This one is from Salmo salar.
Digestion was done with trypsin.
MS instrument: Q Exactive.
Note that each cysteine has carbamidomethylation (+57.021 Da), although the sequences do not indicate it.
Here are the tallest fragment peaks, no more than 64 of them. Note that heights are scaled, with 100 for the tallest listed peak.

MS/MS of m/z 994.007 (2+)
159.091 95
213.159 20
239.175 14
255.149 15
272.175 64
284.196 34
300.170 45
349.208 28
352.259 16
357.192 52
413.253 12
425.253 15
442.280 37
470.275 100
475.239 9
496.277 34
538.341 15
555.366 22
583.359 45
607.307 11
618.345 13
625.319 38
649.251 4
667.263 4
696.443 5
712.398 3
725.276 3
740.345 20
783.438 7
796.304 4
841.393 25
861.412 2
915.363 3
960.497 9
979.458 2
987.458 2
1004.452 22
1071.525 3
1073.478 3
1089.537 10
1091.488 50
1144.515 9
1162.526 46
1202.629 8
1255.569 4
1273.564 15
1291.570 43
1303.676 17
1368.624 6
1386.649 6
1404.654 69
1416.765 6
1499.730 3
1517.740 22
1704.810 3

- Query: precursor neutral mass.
  1985.999 Da, calculated as (m/z − 1.00728) × 2.

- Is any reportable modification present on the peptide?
  Modifications to report: none.

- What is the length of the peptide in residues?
  Residue count: 17.

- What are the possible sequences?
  {"LGIWIIEASYTDEFTTK": "high, 99%"}

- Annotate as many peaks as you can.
  - b4, 470.275
- Imm-W, 159.091
- y12, 1404.654
- IW-CO internal, 272.175
- GIW internal, 357.192
- y9, 1091.488
- y10, 1162.526
- IW internal, 300.170
- b5, 583.359
- y11, 1291.570
- y5, 625.319
- a4, 442.280
- b3, 284.196
- y4, 496.277
- y3, 349.208
- y7, 841.393
- a5, 555.366
- y13, 1517.740
- y8, 1004.452
- y6, 740.345
- y11-H2O, 1273.564
- IWI internal, 413.253
- y5-H2O, 607.307
- y10-H2O, 1144.515
- y12-H2O, 1386.649
- b6, 696.443
- y9-H2O, 1073.478
- y13-H2O, 1499.730

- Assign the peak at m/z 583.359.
  m/z 583.359 represents b5, namely the first 5 residues (LGIWI), charge 1+.

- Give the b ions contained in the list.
  b3, b4, b5 and b6.

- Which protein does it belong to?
  Complement C5 isoform X1 (c5, A0A1S3PRG9), residues 196 to 212.

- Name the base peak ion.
  The peak at m/z 470.275 is b4: the first 4 residues (LGIW), charge 1+.